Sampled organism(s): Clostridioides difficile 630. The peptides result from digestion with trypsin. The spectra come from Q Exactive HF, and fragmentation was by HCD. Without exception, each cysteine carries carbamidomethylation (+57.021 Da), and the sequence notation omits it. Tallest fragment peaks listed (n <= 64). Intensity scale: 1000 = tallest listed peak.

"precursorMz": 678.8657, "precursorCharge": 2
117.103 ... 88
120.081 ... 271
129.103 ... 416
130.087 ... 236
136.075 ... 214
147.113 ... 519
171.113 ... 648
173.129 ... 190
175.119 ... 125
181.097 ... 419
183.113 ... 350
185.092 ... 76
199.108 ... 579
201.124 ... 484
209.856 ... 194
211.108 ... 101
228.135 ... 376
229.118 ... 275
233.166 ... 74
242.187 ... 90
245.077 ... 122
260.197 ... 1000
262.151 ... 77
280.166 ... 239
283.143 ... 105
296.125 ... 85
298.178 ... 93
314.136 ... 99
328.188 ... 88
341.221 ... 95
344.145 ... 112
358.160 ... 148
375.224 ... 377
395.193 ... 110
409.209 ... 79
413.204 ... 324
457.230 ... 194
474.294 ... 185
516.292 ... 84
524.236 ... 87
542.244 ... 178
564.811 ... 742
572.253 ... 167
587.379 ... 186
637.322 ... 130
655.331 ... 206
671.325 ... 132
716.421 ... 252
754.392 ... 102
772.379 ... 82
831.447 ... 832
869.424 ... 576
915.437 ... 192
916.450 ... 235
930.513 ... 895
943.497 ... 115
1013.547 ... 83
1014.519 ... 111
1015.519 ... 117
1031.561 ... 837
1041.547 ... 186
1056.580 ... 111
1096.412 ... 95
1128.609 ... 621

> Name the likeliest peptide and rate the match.
LDPTVDELVDIK
Match confidence: secure

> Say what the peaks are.
y2 = 260.197, y8 = 930.513, y9 = 1031.561, y7 = 831.447, y10++ = 564.811, internal-PT-CO = 171.113, y10 = 1128.609, internal-PT = 199.108, y1 = 147.113, a2 = 201.124, internal-PT-H2O = 181.097, y1-H2O = 129.103, y3 = 375.224, internal-DPTV = 413.204, b2 = 229.118, y6 = 716.421, y1-NH3 = 130.087, internal-PTVDEL = 655.331, internal-VDEL = 457.230, y5 = 587.379, y4 = 474.294, internal-PTVDE = 542.244, internal-DEL = 358.160, internal-DE = 245.077, internal-VDE = 344.145, b2-H2O = 211.108, internal-DPT = 314.136, a3 = 298.178, y2-H2O = 242.187, internal-LVD = 328.188, internal-DPT-H2O = 296.125, y9-H2O = 1013.547, b4-H2O = 409.209